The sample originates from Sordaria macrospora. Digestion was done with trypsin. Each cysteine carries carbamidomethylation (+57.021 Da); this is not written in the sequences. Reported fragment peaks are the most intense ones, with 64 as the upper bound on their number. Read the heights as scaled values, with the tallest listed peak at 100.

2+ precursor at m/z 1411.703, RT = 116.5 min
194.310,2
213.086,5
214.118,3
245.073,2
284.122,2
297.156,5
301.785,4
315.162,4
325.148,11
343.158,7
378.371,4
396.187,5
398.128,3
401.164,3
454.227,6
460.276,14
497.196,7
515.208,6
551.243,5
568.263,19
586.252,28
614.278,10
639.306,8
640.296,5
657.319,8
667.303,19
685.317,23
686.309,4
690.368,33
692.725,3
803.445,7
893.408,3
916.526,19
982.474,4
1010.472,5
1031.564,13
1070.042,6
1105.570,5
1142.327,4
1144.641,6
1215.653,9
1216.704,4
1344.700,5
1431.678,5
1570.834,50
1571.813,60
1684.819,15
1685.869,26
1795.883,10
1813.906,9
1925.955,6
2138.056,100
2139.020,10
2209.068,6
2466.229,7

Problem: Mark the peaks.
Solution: 213.086 is internal PD | 214.118 is internal GGV | 284.122 is internal APD | 343.158 is internal EGGV | 401.164 is b4+ | 454.227 is internal PDIQ | 460.276 is y4+ | 497.196 is b6-H2O+ | 515.208 is b6+ | 614.278 is b7+ | 657.319 is a8+ | 667.303 is b8-H2O+ | 685.317 is b8+ | 690.368 is y6+ | 803.445 is y7+ | 916.526 is y8+ | 982.474 is a11+ | 1010.472 is b11+ | 1031.564 is y9+ | 1144.641 is y10+ | 1344.700 is y12+ | 1570.834 is y14+ | 1795.883 is y16-NH3+ | 2138.056 is y19+

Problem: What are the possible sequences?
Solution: {"VGDEGGVAPDIQNPEEALDLITEAIEK": "almost certain, 99%"}

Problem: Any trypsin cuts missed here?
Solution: No.